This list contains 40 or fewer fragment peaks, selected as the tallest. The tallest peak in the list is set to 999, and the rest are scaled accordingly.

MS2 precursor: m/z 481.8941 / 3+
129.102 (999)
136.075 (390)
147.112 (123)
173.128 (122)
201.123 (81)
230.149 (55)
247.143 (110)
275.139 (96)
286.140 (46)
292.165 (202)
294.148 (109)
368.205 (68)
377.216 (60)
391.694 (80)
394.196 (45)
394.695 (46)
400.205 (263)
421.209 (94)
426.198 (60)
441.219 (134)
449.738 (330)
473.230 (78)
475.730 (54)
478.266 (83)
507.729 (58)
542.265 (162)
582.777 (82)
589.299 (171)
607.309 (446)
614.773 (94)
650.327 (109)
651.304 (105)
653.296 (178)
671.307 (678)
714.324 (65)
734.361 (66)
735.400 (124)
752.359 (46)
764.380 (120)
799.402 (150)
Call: SKVDYHYQTM[+15.9949]R (confidence 90%)
Molecular formula: C62H94N18O20S
Error: -0.5 ppm
Explained intensity: 16%
Bond coverage: 4 of 10
Residues the ladder does not order: S1-K2, V3-D4, Y7-R11
Ions assigned:
129.102 (999) [unassigned]
136.075 (390) [immonium Y]
147.112 (123) [unassigned]
173.128 (122) [unassigned]
201.123 (81) [unassigned]
230.149 (55) [unassigned]
247.143 (110) [unassigned]
275.139 (96) [unassigned]
286.140 (46) [unassigned]
292.165 (202) [unassigned]
294.148 (109) [unassigned]
368.205 (68) [unassigned]
377.216 (60) [unassigned]
391.694 (80) [unassigned]
394.196 (45) [y6-CH4SO++]
394.695 (46) [y6-CH4SO++ 13C]
400.205 (263) [unassigned]
421.209 (94) [unassigned]
426.198 (60) [y6++]
441.219 (134) [unassigned]
449.738 (330) [unassigned]
473.230 (78) [unassigned]
475.730 (54) [y7-CH4SO++]
478.266 (83) [unassigned]
507.729 (58) [y7++]
542.265 (162) [unassigned]
582.777 (82) [y9-CH4SO++]
589.299 (171) [unassigned]
607.309 (446) [unassigned]
614.773 (94) [y9++]
650.327 (109) [y5-CH4SO+]
651.304 (105) [unassigned]
653.296 (178) [unassigned]
671.307 (678) [unassigned]
714.324 (65) [y5+]
734.361 (66) [unassigned]
735.400 (124) [unassigned]
752.359 (46) [unassigned]
764.380 (120) [unassigned]
799.402 (150) [unassigned]
Apparently also in the isolation window: YKETFM[+15.9949]K [z=2] - 147.112: y1+, 292.165: b2+, 294.148: y2+, 421.209: b3+, 441.219: y3+, 542.265: y4+, 671.307: y5+, 799.402: y6+

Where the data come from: Experimental condition: organism: Saccharomyces cerevisiae. Proteins were digested with trypsin. Tandem mass spectra were obtained by HCD.